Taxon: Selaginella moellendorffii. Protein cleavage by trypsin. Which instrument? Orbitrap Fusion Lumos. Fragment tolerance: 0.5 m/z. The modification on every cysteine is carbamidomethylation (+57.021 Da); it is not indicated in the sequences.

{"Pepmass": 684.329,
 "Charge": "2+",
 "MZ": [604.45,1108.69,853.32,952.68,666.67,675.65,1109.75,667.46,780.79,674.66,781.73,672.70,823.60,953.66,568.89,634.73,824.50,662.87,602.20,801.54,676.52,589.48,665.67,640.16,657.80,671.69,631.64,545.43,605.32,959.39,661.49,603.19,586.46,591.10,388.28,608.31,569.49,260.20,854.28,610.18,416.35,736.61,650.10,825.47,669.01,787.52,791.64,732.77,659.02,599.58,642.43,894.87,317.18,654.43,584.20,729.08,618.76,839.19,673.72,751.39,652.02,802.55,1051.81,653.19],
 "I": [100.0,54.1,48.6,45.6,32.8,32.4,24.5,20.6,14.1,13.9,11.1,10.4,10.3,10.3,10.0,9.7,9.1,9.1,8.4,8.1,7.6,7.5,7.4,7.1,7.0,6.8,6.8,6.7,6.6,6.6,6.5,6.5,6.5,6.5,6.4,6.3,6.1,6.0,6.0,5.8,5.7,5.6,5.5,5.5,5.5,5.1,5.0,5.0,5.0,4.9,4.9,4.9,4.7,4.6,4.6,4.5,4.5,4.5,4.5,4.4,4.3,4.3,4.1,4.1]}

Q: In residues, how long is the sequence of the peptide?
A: 12 residues long.

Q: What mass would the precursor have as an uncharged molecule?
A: By the relation M = (m/z − 1.00728) × 2, M is 1366.643 Da.

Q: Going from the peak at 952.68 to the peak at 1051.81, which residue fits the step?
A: That is a gap of 99.13, so it matches valine (V) (residue mass 99.07).

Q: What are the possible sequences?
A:
- MQGVESFDVDLK (99%)

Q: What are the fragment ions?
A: 317.18 -> b3; 388.28 -> a4; 416.35 -> b4; 545.43 -> b5; 589.48 -> y5; 604.45 -> a6; 675.65 -> p-H2O++; 736.61 -> y6; 823.60 -> y7; 952.68 -> y8; 953.66 -> y8 isotope; 1051.81 -> y9; 1108.69 -> y10; 1109.75 -> y10 isotope

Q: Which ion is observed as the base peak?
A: What appears at m/z 604.45 is a6, namely the first 6 residues (MQGVES), charge 1+, minus CO.

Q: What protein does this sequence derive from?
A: HMA domain-containing protein (SELMODRAFT_109953, D8S6P6), residues 25 to 36.